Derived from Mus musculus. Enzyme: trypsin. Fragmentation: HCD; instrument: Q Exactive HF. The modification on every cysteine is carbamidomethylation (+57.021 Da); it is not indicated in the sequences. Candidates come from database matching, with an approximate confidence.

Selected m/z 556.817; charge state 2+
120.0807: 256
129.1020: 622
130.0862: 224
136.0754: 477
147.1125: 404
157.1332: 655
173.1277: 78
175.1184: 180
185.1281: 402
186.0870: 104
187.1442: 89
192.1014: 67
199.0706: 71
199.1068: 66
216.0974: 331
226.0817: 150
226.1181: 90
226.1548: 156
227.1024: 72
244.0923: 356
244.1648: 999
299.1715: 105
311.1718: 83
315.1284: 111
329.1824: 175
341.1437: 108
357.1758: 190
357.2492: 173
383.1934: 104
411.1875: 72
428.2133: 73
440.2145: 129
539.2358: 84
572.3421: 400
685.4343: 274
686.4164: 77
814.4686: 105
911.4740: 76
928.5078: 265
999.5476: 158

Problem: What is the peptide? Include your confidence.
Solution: {"LANELSQLPK": 0.99}

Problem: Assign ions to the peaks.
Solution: y(2) (244.1648) | a(2) (157.1332) | y(1)-H2O (129.1020) | y(1) (147.1125) | b(2) (185.1281) | y(5) (572.3421) | internal NE (244.0923) | internal SQ (216.0974) | y(8) (928.5078) | y(1)-NH3 (130.0862) | internal NEL (357.1758) | internal LSQ (329.1824) | y(3) (357.2492) | y(9) (999.5476) | y(2)-H2O (226.1548) | internal NE-H2O (226.0817) | internal ANE (315.1284) | b(3) (299.1715) | y(7) (814.4686) | internal AN (186.0870) | internal LSQ-H2O (311.1718) | y(8)-NH3 (911.4740) | b(4) (428.2133) | b(4)-NH3 (411.1875)

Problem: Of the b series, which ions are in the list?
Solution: b2, b3 and b4.